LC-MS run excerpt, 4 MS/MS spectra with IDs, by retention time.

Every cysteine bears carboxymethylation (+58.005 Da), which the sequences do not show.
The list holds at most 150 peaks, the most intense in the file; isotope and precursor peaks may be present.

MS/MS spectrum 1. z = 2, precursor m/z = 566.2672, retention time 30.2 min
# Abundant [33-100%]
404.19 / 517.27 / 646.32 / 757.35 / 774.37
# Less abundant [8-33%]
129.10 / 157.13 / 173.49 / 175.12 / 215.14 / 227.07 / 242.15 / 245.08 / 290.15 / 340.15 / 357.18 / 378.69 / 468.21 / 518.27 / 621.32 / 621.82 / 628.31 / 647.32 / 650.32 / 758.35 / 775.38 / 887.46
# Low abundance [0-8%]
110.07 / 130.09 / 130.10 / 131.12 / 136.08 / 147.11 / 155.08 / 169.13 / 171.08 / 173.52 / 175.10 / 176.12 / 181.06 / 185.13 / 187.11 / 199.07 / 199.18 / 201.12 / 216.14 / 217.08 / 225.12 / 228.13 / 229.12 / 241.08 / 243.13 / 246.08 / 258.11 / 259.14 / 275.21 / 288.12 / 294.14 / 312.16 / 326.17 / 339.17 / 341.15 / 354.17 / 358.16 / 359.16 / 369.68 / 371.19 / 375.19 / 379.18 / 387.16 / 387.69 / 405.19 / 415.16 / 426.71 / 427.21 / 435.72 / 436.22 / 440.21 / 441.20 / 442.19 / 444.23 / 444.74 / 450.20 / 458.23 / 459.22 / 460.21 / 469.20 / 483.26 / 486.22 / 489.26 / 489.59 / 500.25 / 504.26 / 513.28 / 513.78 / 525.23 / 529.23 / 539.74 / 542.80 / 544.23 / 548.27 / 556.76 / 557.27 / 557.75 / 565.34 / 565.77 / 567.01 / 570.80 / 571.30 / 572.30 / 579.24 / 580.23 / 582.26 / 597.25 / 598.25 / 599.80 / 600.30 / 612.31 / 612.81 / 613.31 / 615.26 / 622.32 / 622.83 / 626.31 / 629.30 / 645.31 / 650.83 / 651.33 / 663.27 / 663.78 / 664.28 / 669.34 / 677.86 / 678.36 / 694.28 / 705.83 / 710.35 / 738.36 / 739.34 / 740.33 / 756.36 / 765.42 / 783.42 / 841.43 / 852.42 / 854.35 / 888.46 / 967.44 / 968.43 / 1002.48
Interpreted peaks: y1 = 175.12, y2 = 290.15, y3 = 404.19, y4 = 517.27, y4++ = 259.14, y5 = 646.32, y6 = 774.37, y6++ = 387.69, y7 = 887.46, y7++ = 444.23, y8 = 1002.48, b2 = 245.08, b3 = 358.16, b4 = 486.22, b5 = 615.26, y3-NH3 = 387.16, y4-NH3 = 500.25, y5-H2O = 628.31, y6-H2O = 756.36, y6-NH3 = 757.35, y6-H2O++ = 378.69, y7-NH3++ = 435.72, b2-H2O = 227.07, b3-H2O = 340.15, b4-H2O = 468.21, b5-H2O = 597.25, a2 = 217.08, a4 = 458.23, parent-NH3++ = 557.75, internal DL-CO = 201.12, internal EL-CO = 215.14, internal EL-H2O = 225.12, internal LN = 228.13, internal DL = 229.12, internal LQ = 242.15, internal EL = 243.13, internal QE = 258.11, internal DLQ = 357.18, internal LQE = 371.19, y1 isotope = 176.12, internal EL-CO isotope = 216.14, b2 isotope = 246.08, b3-H2O isotope = 341.15, b3 isotope = 359.16, y6-H2O++ isotope = 379.18, y3 isotope = 405.19, y7-NH3++ isotope = 436.22, y7++ isotope = 444.74, y4 isotope = 518.27, y5 isotope = 647.32, y6-NH3 isotope = 758.35, y6 isotope = 775.38, y7 isotope = 888.46
Peptide: EDLQELNDR - very strong, 99%
Elemental formula: C45H74N14O20 | Residues the ladder does not order: none

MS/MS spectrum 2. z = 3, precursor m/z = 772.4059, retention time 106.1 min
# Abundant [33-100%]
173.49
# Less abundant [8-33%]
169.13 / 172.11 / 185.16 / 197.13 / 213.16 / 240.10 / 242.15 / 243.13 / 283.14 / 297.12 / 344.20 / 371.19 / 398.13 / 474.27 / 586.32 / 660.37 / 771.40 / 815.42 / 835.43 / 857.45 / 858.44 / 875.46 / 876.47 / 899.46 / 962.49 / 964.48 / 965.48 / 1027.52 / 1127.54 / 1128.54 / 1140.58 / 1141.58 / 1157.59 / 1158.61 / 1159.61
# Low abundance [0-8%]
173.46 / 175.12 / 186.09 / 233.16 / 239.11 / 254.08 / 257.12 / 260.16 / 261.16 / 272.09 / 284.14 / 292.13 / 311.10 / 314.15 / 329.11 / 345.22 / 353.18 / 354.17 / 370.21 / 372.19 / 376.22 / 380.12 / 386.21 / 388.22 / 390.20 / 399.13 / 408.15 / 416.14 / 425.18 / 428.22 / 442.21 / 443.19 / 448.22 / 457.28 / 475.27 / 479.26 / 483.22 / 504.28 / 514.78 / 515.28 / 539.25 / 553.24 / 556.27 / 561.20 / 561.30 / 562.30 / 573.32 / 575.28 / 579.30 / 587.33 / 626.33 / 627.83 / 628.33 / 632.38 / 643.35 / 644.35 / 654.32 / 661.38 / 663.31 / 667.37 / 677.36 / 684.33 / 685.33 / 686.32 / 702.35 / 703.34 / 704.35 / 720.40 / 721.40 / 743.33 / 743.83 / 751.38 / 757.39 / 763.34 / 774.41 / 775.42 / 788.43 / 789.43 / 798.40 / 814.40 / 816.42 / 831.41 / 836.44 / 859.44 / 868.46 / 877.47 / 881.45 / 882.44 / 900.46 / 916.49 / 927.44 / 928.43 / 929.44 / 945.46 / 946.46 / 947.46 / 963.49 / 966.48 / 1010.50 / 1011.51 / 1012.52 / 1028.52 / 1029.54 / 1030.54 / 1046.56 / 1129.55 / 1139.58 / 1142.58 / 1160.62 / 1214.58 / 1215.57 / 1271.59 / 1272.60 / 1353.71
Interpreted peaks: y2 = 260.16, y3 = 388.22, y6 = 702.35, y7 = 815.42, y8 = 962.49, y10 = 1158.61, b2 = 213.16, b3 = 376.22, b4 = 504.28, b5 = 561.30, b6 = 660.37, b7 = 774.41, b8 = 875.46, b11 = 1157.59, b13 = 1353.71, y2-H2O = 242.15, y2-NH3 = 243.13, y3-H2O = 370.21, y3-NH3 = 371.19, y5-NH3 = 556.27, y6-H2O = 684.33, y7-NH3 = 798.40, y10-NH3 = 1141.58, b6-NH3 = 643.35, b7-NH3 = 757.39, b8-H2O = 857.45, b8-NH3 = 858.44, b10-NH3 = 1012.52, b11-H2O = 1139.58, a2 = 185.16, a6 = 632.38, internal PGQ = 283.14, internal GQQ = 314.15, internal PVF = 344.20, internal FLE-H2O = 372.19, internal FLE = 390.20, internal LEGQ = 428.22, internal GQQQ = 442.21, internal EGQQ = 443.19, internal YQGV = 448.22, internal PGQPV = 479.26, internal PVFLE = 586.32, internal PGQPVF = 626.33, internal PGQ isotope = 284.14, internal PVFLE isotope = 587.33, b6-NH3 isotope = 644.35, b6 isotope = 661.38, b7 isotope = 775.42, y7 isotope = 816.42, b8-NH3 isotope = 859.44, b8 isotope = 876.47, b8 2nd isotope = 877.47, y8 isotope = 963.49, y10-NH3 isotope = 1142.58, y10 isotope = 1159.61, y10 2nd isotope = 1160.62
Peptide: VIYQGVNTPGQPVFLEGQQQL - very strong, 99%
Elemental formula: C105H163N27O32 | Residues the ladder does not order: V1-I2, P9-Q11, P12-V13, E16-Q18, Q20-L21

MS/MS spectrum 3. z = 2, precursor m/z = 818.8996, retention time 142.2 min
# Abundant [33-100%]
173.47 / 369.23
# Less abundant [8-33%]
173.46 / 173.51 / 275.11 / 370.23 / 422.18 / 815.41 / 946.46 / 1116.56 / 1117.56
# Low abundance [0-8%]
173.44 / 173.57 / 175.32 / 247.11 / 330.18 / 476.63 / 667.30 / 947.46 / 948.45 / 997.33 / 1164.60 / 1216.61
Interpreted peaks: y3 = 369.23, y7 = 815.41, y8 = 946.46, y10 = 1116.56, b2 = 275.11, b3 = 422.18, a2 = 247.11, y3 isotope = 370.23, y8 isotope = 947.46, y10 isotope = 1117.56
Peptide: LCFVGLMSMIDPPR - strong, 90%
Elemental formula: C72H117N17O20S3 | Residues the ladder does not order: L1-C2, G5-L6, S8-D11, P12-R14

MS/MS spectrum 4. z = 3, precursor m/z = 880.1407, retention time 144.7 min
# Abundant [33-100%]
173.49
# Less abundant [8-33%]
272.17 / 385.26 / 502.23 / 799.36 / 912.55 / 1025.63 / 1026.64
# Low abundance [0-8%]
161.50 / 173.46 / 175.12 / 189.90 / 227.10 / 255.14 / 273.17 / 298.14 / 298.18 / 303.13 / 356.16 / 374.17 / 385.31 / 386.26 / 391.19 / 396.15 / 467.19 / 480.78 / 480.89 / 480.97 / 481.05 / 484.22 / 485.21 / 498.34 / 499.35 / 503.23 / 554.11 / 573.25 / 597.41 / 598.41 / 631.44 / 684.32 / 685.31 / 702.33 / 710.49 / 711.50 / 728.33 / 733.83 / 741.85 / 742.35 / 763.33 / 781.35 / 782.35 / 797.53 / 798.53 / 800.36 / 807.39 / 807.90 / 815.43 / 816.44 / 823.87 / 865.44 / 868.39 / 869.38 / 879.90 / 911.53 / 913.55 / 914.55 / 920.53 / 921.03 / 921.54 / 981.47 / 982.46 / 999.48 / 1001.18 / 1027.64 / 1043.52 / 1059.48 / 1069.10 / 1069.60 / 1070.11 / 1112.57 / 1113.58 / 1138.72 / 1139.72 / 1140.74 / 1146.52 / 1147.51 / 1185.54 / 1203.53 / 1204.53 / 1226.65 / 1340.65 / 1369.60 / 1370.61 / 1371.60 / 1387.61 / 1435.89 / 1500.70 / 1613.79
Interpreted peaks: y1 = 175.12, y2 = 272.17, y3 = 385.26, y4 = 498.34, y5 = 597.41, y6 = 710.49, y7 = 797.53, y8 = 912.55, y9 = 1025.63, y10 = 1138.72, y13 = 1435.89, y17++ = 920.53, y20++ = 1069.10, b4 = 303.13, b5 = 374.17, b6 = 502.23, b8 = 728.33, b9 = 799.36, b11 = 1059.48, b12 = 1146.52, b13 = 1203.53, b15 = 1387.61, b16 = 1500.70, b17 = 1613.79, y2-NH3 = 255.14, y17-H2O++ = 911.53, b5-H2O = 356.16, b6-H2O = 484.22, b9-H2O = 781.35, b15-H2O = 1369.60, internal PE = 227.10, internal PEA = 298.14, internal PSL = 298.18, y2 isotope = 273.17, y3 isotope = 386.26, y4 isotope = 499.35, b6 isotope = 503.23, y5 isotope = 598.41, y6 isotope = 711.50, b9-H2O isotope = 782.35, y7 isotope = 798.53, b9 isotope = 800.36, y8 isotope = 913.55, y8 2nd isotope = 914.55, y17++ isotope = 921.03, y17++ 2nd isotope = 921.54, y9 isotope = 1026.64, y9 2nd isotope = 1027.64, y20++ isotope = 1069.60, y20++ 2nd isotope = 1070.11, y10 isotope = 1139.72, b12 isotope = 1147.51, b13 isotope = 1204.53, b15-H2O isotope = 1370.61
Peptide: TGGSAQPEAPYSGPSLLIDSLVLLPR - very strong, 99%
Elemental formula: C118H192N30O38 | Residues the ladder does not order: T1-S4, P7-E8, P10-Y11, P14-S15

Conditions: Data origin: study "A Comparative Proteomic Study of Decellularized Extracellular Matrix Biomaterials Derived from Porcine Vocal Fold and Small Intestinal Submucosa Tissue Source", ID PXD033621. Sample source (organism): Sus scrofa. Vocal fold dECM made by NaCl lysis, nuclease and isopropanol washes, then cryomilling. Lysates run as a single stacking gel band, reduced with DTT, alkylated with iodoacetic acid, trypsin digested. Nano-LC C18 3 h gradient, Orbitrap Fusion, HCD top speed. Recorded for this sample: material: vocal fold; treatment: native (not decellularized). enzyme=trypsin. MS/MS acquired on Orbitrap Fusion.